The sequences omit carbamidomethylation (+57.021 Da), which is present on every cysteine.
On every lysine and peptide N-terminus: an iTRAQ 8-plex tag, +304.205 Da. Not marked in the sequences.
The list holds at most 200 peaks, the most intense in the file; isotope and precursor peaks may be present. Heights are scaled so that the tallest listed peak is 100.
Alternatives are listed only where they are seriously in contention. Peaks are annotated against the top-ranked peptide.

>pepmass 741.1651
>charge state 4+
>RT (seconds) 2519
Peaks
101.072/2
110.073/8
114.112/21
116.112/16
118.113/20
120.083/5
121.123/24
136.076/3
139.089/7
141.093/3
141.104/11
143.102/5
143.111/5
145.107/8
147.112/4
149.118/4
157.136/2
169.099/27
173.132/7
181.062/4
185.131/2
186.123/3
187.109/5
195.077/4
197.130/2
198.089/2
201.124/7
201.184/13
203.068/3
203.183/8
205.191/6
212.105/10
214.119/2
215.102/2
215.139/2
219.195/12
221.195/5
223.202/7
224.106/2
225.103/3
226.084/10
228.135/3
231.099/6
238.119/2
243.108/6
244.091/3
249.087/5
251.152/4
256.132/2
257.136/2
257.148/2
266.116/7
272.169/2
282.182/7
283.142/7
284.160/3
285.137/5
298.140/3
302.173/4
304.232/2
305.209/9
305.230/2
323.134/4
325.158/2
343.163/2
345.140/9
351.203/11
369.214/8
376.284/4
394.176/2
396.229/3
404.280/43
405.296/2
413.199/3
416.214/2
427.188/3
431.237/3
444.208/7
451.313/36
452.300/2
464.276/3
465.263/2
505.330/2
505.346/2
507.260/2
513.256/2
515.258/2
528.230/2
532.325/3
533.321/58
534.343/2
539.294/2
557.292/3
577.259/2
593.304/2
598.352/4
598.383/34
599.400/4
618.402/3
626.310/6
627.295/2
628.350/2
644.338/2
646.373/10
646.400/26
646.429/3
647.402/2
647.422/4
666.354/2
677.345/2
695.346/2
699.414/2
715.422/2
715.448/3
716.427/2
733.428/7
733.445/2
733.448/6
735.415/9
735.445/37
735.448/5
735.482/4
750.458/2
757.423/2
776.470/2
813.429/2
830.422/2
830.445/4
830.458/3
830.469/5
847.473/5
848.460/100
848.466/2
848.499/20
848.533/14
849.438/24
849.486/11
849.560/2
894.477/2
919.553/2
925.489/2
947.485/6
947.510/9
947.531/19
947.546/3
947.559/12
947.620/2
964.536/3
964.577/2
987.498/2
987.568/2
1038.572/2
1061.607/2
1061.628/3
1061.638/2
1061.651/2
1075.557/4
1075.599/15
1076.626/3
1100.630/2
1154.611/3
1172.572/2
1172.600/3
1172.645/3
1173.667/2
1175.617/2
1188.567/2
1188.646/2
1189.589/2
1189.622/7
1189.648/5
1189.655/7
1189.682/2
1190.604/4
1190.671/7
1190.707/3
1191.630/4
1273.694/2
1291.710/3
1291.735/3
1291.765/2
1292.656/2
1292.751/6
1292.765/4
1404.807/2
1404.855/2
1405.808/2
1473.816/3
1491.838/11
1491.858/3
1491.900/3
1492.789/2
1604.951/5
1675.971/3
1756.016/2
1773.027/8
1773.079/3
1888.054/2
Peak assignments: 101.072 is Imm-Q, 110.073 is Imm-H, 114.112 is tag reporter, 116.112 is tag reporter, 118.113 is tag reporter, 121.123 is tag reporter, 169.099 is int(PA), 186.123 is int(NV-CO), 187.109 is int(DV-CO), 197.130 is int(IT-H2O), 201.124 is int(LS), 203.068 is int(SD), 212.105 is int(NP), 214.119 is int(NV), 215.102 is int(DV), 215.139 is int(IT), 226.084 is int(EN-H2O), 228.135 is int(VQ), 231.099 is int(TE), 243.108 is int(QN), 244.091 is int(EN), 251.152 is int(LH), 282.182 is int(PAI), 283.142 is int(NPA), 284.160 is int(SIT-H2O), 285.137 is int(HF), 302.173 is int(SIT), 343.163 is int(DVQ), 345.140 is int(TEN), 369.214 is int(PAIS), 376.284 is a1, 404.280 is b1, 444.208 is int(TENV), 451.313 is y1, 505.330 is a2, 533.321 is b2, 598.383 is y2, 618.402 is a3, 646.373 is y8^2, 646.400 is b3, 647.402 is b3 M+1, 715.422 is b4-H2O, 733.448 is b4, 735.445 is y3, 830.445 is b5-H2O, 848.460 is b5, 848.533 is y4, 947.531 is b6, 1061.628 is y6, 1075.599 is b7, 1172.600 is b8-NH3, 1173.667 is y7-NH3, 1189.648 is b8, 1190.707 is y7, 1291.735 is y8, 1404.807 is y9, 1405.808 is y9 M+1, 1473.816 is y10-H2O, 1491.838 is y10, 1604.951 is y11, 1675.971 is y12, 1756.016 is y13-NH3, 1773.027 is y13
Interpretation: VELSDVQNPAISITENVLHFK (99%)
Modified residues: only the fixed ones | Precursor error: -4.0 ppm | Explained intensity: 57% | Bond coverage: 19 of 20 | Measured neutral mass: 2960.631 Da | Order not shown by the fragments: N16-V17

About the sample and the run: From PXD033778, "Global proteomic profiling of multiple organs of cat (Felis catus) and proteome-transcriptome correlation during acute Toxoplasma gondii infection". Sample from Felis catus. The digesting enzyme was trypsin. Instrument for these spectra: TripleTOF 5600.